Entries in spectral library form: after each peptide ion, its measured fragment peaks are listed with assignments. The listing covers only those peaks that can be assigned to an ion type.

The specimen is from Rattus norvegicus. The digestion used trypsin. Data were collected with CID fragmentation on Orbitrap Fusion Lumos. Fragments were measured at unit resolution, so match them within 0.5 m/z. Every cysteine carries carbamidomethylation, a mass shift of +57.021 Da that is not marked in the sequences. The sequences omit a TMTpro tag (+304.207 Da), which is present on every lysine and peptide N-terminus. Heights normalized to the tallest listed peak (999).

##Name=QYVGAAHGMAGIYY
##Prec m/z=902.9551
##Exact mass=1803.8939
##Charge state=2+
#m/e|relative abundance|Annotation
433.3|66|b1
545.1|547|b8^2+
610.3|154|b9^2+
646.2|802|b10^2+
674.3|544|b11^2+
695.4|155|b3
696.4|91|b3 isotope
717.3|999|y6
730.9|527|b12^2+
752.4|68|b4
774.3|65|y7
823.4|151|b5
894.5|424|b6
895.5|177|b6 isotope
1031.6|242|b7
1219.6|63|b9
END
ID confidence: 99%

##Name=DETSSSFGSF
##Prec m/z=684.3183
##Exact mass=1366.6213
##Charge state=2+
#m/e|relative abundance|Annotation
310.1|93|y3
457.2|101|y4
544.3|81|y5
549.2|95|b2
631.3|99|y6
650.4|95|b3
675.4|999|precursor-18^2+
737.3|123|b4
806.5|83|b5-18
824.4|133|b5
911.4|289|b6
1058.5|335|b7
1059.5|88|b7 isotope
1115.5|103|b8
END
ID confidence: 99%

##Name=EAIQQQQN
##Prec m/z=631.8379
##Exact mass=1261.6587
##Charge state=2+
#m/e|relative abundance|Annotation
243.1|125|y2-18
261.1|179|y2
371.2|101|y3-18
372.1|112|y3-17
389.2|209|y3
434.2|232|b1
500.2|141|y4-17
505.3|139|b2
517.2|366|y4
618.4|999|b3
619.4|84|b3 isotope
623.1|627|precursor-18^2+
645.3|421|y5
746.4|855|b4
747.4|105|b4 isotope
758.3|103|y6
829.4|210|y7
874.5|757|b5
875.5|115|b5 isotope
1002.6|783|b6
1003.5|100|b6 isotope
END
ID confidence: 99%